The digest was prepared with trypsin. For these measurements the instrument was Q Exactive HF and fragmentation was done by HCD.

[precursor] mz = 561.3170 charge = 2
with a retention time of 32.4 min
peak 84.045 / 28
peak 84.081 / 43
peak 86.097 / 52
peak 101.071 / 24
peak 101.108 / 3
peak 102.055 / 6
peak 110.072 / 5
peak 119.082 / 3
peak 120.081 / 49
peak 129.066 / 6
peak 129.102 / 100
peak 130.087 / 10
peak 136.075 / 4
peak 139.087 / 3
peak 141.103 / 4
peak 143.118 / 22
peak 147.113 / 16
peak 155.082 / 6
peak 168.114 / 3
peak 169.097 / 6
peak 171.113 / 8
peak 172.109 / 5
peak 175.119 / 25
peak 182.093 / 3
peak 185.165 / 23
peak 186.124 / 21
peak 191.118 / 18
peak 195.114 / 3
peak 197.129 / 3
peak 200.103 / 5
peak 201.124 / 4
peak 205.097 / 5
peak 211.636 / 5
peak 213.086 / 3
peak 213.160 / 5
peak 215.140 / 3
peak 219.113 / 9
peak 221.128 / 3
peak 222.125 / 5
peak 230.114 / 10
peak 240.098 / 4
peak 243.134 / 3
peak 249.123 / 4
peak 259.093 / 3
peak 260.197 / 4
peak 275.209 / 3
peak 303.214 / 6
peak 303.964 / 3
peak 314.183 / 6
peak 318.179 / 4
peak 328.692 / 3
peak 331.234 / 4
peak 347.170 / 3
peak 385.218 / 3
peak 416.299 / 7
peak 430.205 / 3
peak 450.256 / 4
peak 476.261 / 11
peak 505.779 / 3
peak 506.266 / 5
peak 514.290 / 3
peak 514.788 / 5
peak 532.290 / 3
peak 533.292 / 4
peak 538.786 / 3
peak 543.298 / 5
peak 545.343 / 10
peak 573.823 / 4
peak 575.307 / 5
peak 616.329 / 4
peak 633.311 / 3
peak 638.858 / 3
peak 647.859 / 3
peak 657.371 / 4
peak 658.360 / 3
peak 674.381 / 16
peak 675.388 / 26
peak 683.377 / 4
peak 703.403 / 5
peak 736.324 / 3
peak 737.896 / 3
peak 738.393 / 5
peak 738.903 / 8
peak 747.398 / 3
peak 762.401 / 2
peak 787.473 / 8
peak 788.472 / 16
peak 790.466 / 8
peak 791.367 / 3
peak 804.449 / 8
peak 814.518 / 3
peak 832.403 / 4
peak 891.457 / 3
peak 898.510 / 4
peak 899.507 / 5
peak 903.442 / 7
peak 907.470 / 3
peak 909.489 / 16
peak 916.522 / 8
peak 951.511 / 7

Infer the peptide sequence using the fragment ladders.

A neutral mass of 1120.619 Da follows from the precursor at m/z 561.3170 with charge 2+.

Stepping through the y ions from the C-terminus, beginning from water plus a proton (19.018):
y1 147.113: +128.095 = K
y2 260.197: +113.084 = L/I
y3 331.234: +71.037 = A
y5 575.307: +244.073 = a gap, perhaps D + E, or M(+15.99) + P
y6 703.403: +128.096 = K
y7 804.449: +101.046 = T
y8 951.511: +147.062 = F
Last y -> MH+ (whole peptide): 170.12 = a gap, perhaps A + V, or G + L/I

b-ion ladder, read starting at the N-terminus, from a single proton (1.007):
b2 171.113: +170.106 = a gap, perhaps A + V, or G + L/I
b3 318.179: +147.066 = F

Reading, N- to C-terminus: [170.106]FTK[244.073]ALK (unresolved stretches are given as masses). Mass does not tell L from I, so L stands for either.

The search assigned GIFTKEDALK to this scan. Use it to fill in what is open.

170.106 Da is GI, whose residues add up to 170.106.
244.073 Da is ED, whose residues add up to 244.070.
Whole peptide: calculated 1120.613 Da, measured 1120.619.

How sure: probable
Interpreted peaks:
- 129.102: y1-H2O
- 86.097: imm(L/I)
- 120.081: imm(F)
- 84.081: imm(K-NH3)
- 84.045: imm(E-H2O)
- 143.118: a2
- 147.113: y1
- 476.261: y8 2+
- 130.087: y1-NH3
- 804.449: y7
- 171.113: b2
- 951.511: y8
- 102.055: imm(E)
- 703.403: y6
- 575.307: y5
- 318.179: b3
- 331.234: y3
- 260.197: y2
- 658.360: b6-H2O
- 101.108: imm(K)